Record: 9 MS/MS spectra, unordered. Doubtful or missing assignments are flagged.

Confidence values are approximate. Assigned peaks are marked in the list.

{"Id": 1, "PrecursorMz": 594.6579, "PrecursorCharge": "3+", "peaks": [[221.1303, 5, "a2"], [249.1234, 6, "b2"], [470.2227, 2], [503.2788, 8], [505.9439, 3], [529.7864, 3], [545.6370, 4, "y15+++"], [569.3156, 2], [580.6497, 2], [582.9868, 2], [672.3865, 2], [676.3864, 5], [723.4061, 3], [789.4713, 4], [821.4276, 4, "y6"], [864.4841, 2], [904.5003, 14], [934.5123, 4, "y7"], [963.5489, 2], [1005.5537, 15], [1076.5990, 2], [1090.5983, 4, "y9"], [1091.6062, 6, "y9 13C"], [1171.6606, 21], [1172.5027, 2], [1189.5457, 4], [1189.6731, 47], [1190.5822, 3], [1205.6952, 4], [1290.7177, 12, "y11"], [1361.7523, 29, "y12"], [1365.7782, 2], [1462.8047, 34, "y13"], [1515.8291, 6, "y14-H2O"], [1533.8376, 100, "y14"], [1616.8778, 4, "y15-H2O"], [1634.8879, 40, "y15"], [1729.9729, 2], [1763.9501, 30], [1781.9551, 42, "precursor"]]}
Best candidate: FTATASLGVIHK[hydroxyisobutyryl]GHEK
Confidence: 80%
Not ruled out: none of these (prob. 20%)
Precursor neutral mass: 1780.952 Da

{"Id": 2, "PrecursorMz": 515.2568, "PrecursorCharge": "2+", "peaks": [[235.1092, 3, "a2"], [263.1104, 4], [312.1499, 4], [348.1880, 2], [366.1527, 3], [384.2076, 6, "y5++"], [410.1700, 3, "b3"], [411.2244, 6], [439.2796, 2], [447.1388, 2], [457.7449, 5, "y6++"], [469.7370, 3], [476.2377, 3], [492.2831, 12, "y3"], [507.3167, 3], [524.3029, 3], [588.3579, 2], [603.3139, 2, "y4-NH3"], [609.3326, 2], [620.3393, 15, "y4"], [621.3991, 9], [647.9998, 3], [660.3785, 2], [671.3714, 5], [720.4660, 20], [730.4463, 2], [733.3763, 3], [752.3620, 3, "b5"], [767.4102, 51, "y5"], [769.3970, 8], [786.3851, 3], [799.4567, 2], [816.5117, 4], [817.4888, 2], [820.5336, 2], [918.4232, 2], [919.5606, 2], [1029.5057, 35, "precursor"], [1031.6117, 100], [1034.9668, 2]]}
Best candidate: DFFQK[hydroxyisobutyryl]MK
Confidence: 75%
Not ruled out: DFFQKMK[hydroxyisobutyryl] (prob. 15%)
Protein's organism: Mus musculus
Precursor neutral mass: 1028.499 Da

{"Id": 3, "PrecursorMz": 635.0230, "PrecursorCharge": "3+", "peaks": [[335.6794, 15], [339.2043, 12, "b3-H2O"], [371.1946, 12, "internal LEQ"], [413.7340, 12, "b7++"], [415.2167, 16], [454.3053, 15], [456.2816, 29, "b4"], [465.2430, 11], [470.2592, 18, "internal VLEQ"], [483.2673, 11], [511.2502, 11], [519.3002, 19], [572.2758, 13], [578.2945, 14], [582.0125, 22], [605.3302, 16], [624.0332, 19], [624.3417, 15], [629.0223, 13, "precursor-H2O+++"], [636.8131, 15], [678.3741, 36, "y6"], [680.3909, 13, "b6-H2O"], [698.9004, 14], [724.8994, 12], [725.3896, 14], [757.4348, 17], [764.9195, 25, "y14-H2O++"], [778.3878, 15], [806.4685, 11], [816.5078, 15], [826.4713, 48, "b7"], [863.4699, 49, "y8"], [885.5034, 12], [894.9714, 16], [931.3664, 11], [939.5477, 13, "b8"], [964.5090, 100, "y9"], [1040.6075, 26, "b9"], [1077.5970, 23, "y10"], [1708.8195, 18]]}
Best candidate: AAK[hydroxyisobutyryl]VLEQLTGQTPVFSK
Confidence: 35%
Not ruled out: none of these (prob. 65%)
Precursor neutral mass: 1902.047 Da

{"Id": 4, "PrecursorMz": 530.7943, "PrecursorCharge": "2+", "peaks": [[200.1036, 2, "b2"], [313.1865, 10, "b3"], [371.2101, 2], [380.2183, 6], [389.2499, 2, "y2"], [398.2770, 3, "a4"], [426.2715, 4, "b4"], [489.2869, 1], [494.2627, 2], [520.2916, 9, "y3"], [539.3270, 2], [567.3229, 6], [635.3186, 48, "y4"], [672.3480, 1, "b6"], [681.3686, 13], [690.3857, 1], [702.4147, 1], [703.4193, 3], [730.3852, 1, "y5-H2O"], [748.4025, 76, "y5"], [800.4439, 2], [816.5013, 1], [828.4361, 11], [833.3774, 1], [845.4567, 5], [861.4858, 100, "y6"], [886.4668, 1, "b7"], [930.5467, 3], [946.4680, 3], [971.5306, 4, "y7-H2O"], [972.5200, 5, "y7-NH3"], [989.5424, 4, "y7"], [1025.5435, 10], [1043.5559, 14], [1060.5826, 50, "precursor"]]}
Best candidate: AQLIDMK[hydroxyisobutyryl]R
Confidence: 90%
Not ruled out: none in contention
Formula: C45H81N13O14S
Calculated monoisotopic mass: 1059.5747 Da
Precursor mass error: -0.6 ppm
Intensity explained: 78%
Protein's organism: Mus musculus
Precursor neutral mass: 1059.574 Da
Stretches of unproven order: none

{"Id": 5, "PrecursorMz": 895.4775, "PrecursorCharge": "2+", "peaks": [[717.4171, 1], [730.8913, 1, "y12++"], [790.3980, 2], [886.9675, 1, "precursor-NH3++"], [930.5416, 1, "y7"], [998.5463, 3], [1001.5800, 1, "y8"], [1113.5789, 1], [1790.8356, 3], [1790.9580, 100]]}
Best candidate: SELTETQAEK[hydroxyisobutyryl]VVLEK
Confidence: 25%
Not ruled out: SELTETQAEKVVLEK[hydroxyisobutyryl] (prob. 10%); none of these (prob. 65%)
Precursor neutral mass: 1788.940 Da

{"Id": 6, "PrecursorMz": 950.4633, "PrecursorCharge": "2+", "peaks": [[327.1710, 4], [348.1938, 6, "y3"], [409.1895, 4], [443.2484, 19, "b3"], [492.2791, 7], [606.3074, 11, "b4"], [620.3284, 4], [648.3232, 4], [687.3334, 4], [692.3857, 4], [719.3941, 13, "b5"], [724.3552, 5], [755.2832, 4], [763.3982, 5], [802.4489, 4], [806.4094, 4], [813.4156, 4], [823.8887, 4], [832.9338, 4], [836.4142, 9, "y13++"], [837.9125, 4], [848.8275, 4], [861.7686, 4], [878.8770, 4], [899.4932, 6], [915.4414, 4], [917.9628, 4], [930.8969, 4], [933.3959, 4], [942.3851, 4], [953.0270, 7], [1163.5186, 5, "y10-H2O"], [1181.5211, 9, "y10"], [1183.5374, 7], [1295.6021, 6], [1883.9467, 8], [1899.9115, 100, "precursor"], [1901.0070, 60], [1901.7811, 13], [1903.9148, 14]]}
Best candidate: VEK[hydroxyisobutyryl]YISDSMNWLNSK
Confidence: 40%
Not ruled out: none of these (prob. 60%)
Precursor neutral mass: 1898.912 Da

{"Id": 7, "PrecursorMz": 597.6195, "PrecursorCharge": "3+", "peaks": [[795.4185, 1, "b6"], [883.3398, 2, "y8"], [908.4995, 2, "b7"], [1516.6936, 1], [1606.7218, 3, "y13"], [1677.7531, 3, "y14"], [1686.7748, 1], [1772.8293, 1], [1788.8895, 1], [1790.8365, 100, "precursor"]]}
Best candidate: IAK[hydroxyisobutyryl]C[Carbamidomethyl]HVIGTC[Carbamidomethyl]SSDEK
Confidence: 40%
Not ruled out: none of these (prob. 60%)
Precursor neutral mass: 1789.837 Da

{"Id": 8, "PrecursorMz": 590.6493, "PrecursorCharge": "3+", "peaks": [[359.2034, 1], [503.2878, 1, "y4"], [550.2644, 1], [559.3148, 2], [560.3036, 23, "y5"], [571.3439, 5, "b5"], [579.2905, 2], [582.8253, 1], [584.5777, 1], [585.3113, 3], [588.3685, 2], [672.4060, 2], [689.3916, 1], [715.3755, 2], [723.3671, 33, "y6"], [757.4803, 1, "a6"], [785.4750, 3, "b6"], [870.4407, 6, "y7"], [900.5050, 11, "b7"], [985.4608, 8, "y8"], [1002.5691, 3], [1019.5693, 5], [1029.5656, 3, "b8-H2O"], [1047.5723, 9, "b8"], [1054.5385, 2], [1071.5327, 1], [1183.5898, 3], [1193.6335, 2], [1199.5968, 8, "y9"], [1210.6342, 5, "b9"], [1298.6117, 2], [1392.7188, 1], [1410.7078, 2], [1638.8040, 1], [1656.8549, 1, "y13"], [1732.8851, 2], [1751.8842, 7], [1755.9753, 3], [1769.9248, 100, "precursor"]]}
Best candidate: IKETVK[hydroxyisobutyryl]DFYGENIK
Confidence: 90%
Not ruled out: none in contention
Formula: C81H128N18O26
Calculated monoisotopic mass: 1768.9247 Da
Precursor mass error: +0.8 ppm
Intensity explained: 81%
Precursor neutral mass: 1768.926 Da
Stretches of unproven order: K2-V5, E11-K14

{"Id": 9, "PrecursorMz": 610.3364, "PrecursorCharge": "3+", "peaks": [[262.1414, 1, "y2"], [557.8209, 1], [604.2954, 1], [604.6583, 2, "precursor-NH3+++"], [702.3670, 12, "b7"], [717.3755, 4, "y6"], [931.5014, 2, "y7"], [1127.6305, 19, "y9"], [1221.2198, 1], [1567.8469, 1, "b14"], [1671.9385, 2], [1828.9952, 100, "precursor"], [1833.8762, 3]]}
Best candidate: SAGHHLVPVK[hydroxyisobutyryl]ENLVDK
Confidence: 40%
Not ruled out: none of these (prob. 60%)
Precursor neutral mass: 1827.987 Da

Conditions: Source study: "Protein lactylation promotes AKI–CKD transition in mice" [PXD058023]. Sample from Mus musculus. Proteolysis was carried out with trypsin. Instrument | timsTOF Pro. Peaks come from MaxQuant's processed lists, in which most multiply charged fragments are given as 1+.